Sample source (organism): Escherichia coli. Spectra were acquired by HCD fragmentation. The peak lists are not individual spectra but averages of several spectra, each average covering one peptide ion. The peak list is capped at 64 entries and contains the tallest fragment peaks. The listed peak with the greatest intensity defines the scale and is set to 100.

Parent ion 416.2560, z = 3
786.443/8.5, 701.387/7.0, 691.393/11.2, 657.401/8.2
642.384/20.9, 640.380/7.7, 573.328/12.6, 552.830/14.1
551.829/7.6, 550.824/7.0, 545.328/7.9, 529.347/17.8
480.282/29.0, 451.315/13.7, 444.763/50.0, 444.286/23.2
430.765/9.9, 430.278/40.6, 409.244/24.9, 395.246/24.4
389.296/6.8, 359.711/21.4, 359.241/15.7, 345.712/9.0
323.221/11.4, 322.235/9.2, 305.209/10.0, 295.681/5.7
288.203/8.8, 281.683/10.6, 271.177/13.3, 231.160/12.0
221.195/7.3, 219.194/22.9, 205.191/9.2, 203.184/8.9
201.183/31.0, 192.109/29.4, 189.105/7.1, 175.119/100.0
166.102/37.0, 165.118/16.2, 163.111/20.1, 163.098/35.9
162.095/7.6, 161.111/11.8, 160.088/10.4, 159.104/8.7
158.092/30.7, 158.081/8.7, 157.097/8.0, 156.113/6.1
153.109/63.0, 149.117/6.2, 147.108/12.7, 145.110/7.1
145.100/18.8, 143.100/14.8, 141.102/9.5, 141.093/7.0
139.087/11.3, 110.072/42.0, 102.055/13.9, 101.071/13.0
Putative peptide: (itraq8)-REQVAALR
Chance of being right: 99%
PTMs: an iTRAQ 8-plex tag on the N-terminus | Elemental formula: C46[13C]7H95N18[15N]O15 | Calculated monoisotopic mass: 1245.7460 Da | Source protein: Probable pyruvate-flavodoxin oxidoreductase (ydbK, P52647) | Location: 926-933
Fragment assignments: 101.071 -> Imm-Q, 102.055 -> Imm-E, 158.092 -> y1-NH3, 175.119 -> y1, 231.160 -> b1 2+, 271.177 -> y2-NH3, 288.203 -> y2, 295.681 -> b2 2+, 305.209 -> cleaved tag, 359.241 -> y3, 359.711 -> b3 2+, 409.244 -> b4 2+, 430.278 -> y4, 444.763 -> b5 2+, 480.282 -> b6 2+, 529.347 -> y5, 573.328 -> b2-NH3, 640.380 -> y6-NH3, 657.401 -> y6, 701.387 -> b3-NH3, 786.443 -> y7